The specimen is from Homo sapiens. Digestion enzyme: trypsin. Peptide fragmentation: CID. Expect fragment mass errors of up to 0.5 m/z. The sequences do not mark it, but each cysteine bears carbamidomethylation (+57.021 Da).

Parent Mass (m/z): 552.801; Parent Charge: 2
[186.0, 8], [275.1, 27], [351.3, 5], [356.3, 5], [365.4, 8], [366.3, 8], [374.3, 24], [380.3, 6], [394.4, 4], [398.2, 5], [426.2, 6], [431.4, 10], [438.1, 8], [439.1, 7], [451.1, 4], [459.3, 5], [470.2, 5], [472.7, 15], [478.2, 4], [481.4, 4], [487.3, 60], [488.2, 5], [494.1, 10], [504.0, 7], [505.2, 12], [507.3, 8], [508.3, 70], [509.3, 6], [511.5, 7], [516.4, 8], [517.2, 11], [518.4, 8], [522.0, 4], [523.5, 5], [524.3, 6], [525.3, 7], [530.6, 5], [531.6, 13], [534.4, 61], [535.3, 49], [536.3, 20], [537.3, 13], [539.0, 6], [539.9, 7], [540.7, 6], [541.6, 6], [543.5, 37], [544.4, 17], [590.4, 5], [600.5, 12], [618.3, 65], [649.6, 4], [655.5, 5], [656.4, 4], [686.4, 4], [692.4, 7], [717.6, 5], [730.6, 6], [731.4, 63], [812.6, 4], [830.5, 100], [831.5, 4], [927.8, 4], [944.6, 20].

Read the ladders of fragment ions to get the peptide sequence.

The precursor ion at m/z 552.801 carries charge 2+, so its neutral mass is 1103.587 Da.

In the y series, reading runs from the C-terminus and begins at water plus a proton (19.018):
y? 275.1: +256.1 = perhaps K/Q + K/Q
y? 374.3: +99.2 = V
y? 487.3: +113.0 = L/I
y? 600.5: +113.2 = L/I
From: last y ion; to: whole peptide (MH+); difference: 504.1 = an open gap

b-ion ladder, read starting at the N-terminus, from a single proton (1.007):
b? 505.2: +504.2 = an open gap
b? 618.3: +113.1 = L/I
b? 731.4: +113.1 = L/I
b? 830.5: +99.1 = V
b? 944.6: +114.1 = N
Last b ion to MH+ minus water: 142.0 = perhaps A + A

Partial sequence: [504.2]LLVN[142.0]. L is written for L/I.

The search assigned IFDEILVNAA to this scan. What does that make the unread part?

Gap 504.2 -> IFDE (504.222)
Gap 142.0 -> AA (142.074)
Its calculated mass is 1103.586 Da, and the precursor gives 1103.587.

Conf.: confident, 99%
Peak annotations: b7 = 830.5 | b5 = 618.3 | b6 = 731.4 | y5 = 487.3 | parent-H2O++ = 543.5 | y3 = 275.1 | y4 = 374.3 | b8 = 944.6 | b4 = 505.2 | y6 = 600.5 | y4-H2O = 356.3 | a5 = 590.4 | y5 M+1 = 488.2 | b7-H2O = 812.6 | b7 M+1 = 831.5